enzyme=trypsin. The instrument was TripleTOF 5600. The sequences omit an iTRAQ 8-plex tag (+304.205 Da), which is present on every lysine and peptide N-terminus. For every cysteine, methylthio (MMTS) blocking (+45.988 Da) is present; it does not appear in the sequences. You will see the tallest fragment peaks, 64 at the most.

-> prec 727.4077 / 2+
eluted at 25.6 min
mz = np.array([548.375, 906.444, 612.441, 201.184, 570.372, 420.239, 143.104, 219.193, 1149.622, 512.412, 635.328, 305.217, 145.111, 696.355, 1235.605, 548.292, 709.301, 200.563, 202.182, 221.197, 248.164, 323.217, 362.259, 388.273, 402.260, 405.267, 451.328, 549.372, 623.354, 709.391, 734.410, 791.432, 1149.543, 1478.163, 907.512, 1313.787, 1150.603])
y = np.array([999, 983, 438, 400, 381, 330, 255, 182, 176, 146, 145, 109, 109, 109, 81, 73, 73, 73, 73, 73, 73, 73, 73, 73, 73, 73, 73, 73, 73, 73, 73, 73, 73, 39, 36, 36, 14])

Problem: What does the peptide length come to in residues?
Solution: 8 residues.

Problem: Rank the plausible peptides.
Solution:
1. DQSVGDPK, 0.99

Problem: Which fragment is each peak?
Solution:
548.375,y_2
420.239,b_1
548.292,b_2
635.328,b_3
734.410,b_4
791.432,b_5
906.444,b_6

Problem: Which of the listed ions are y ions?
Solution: y2.